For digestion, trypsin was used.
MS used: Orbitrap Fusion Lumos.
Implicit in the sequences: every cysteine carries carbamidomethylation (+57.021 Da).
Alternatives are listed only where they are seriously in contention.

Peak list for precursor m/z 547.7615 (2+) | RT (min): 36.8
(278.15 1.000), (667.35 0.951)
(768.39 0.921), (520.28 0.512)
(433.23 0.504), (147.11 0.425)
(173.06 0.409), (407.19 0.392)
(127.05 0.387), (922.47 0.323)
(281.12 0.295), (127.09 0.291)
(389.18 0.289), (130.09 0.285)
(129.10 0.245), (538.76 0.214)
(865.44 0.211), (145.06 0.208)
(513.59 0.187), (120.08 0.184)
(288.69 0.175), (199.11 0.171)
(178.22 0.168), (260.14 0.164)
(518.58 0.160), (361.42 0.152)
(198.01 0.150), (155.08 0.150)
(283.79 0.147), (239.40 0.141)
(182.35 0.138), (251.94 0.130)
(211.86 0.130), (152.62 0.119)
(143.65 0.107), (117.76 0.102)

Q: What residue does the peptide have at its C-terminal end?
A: Lysine, i.e. K.

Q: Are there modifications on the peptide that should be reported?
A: No, nothing to report.

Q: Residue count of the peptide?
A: 10 residues.

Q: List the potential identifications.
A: GDGPTFLEMK [confident]

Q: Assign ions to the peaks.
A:
immonium F: 120.08
internal-GP-CO: 127.09
y1-H2O: 129.10
y1-NH3: 130.09
a2: 145.06
y1: 147.11
internal-GP: 155.08
b2: 173.06
internal-PT: 199.11
y2-H2O: 260.14
y2: 278.15
y3-H2O: 389.18
y3: 407.19
y7^2: 433.23
y4: 520.28
parent-H2O^2: 538.76
y5: 667.35
y6: 768.39
y7: 865.44
y8: 922.47

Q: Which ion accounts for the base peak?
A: The peak at m/z 278.15 comes from y2, that is, the last 2 residues (MK), charge 1+.

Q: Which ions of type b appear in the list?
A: b2.

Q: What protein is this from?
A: Pyruvate dehydrogenase E1 component subunit alpha (pdhA, A5FJN8), residues 229 to 238.

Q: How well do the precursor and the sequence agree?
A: The theoretical m/z is 547.7630, which gives an error of -2.7 ppm.